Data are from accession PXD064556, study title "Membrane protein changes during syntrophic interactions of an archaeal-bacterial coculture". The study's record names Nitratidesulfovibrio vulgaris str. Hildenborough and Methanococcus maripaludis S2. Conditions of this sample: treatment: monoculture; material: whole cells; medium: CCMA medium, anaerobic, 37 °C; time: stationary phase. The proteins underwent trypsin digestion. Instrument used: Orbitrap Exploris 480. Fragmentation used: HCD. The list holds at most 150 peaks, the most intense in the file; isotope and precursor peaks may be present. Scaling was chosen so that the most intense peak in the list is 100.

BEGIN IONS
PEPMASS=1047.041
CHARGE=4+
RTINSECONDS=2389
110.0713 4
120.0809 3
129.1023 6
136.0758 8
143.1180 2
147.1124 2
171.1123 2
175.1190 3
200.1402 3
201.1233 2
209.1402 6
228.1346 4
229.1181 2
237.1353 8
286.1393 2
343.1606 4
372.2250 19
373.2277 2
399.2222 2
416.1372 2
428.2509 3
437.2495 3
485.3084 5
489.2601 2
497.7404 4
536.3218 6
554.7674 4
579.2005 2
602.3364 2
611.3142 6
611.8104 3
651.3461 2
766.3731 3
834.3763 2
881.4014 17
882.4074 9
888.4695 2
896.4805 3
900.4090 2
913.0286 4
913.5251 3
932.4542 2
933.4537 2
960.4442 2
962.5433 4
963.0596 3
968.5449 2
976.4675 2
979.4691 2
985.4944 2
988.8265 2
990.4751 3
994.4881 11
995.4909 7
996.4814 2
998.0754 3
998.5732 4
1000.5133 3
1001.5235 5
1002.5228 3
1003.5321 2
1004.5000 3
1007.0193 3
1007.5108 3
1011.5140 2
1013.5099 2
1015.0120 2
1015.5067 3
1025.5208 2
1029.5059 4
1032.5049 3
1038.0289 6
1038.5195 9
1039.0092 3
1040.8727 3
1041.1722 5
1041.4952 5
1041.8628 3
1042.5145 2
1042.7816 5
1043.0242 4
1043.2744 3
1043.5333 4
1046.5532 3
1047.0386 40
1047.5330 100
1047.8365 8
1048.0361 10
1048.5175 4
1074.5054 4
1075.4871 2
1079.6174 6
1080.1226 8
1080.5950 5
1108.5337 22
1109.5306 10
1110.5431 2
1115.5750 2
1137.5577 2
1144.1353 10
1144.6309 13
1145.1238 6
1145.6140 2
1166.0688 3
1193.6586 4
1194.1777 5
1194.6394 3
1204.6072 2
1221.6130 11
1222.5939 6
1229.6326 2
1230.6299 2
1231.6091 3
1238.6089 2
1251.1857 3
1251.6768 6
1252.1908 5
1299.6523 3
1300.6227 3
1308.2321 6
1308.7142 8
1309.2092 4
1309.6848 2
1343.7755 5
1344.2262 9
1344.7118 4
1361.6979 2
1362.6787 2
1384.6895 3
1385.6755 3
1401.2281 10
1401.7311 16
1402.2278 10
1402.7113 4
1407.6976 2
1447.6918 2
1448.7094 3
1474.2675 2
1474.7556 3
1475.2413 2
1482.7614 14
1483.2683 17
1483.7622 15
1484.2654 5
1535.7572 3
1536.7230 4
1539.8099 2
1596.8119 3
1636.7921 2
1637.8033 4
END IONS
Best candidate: HVTVVDDDINIYDANDVEYAVATRVQSDKDIIIIPGAK, 99%
PTMs: none; Monoisotopic mass: 4184.1277 Da; Matched intensity: 53%; Backbone bonds with an ion: 19 of 37; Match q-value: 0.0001; Observed mass: 4184.135 Da
Peak annotations: H immonium (110.0713) | y1-18 (129.1023) | Y immonium (136.0758) | internal-AV-28 (143.1180) | y1 (147.1124) | internal-AV (171.1123) | y2-18 (200.1402) | y2-17 (201.1233) | a2 (209.1402) | internal-IN (228.1346) | internal-DI (229.1181) | b2 (237.1353) | internal-DIN (343.1606) | y4 (372.2250) | y4+i (373.2277) | b4 (437.2495) | y5 (485.3084) | b9^2 (497.7404) | b5 (536.3218) | b10^2 (554.7674) | b11^2 (611.3142) | b11^2+i (611.8104) | b6 (651.3461) | b7 (766.3731) | b15-17^2 (834.3763) | b8 (881.4014) | b8+i (882.4074) | b16^2 (900.4090) | y17^2 (913.0286) | y17^2+i (913.5251) | b9-18 (976.4675) | b9 (994.4881) | b9+i (995.4909) | y19^2 (998.0754) | y19^2+i (998.5732) | p-17^4 (1042.7816) | p-17^4+i (1043.0242) | p-17^4+2i (1043.2744) | p-17^4+3i (1043.5333) | p^4 (1047.0386) | y20^2 (1079.6174) | y20^2+i (1080.1226) | b10 (1108.5337) | b10+i (1109.5306) | b10+2i (1110.5431) | y21^2 (1144.1353) | y21^2+i (1144.6309) | y21^2+2i (1145.1238) | y22^2 (1193.6586) | b11-17 (1204.6072) | b11 (1221.6130) | y23^2 (1251.1857) | y23^2+i (1251.6768) | b12 (1384.6895) | b25-18^2 (1385.6755) | y26^2 (1401.2281) | y26^2+i (1401.7311) | y26^2+2i (1402.2278) | y27-17^2 (1474.2675) | y27^2 (1482.7614) | y27^2+i (1483.2683) | y27^2+2i (1483.7622) | y27^2+3i (1484.2654)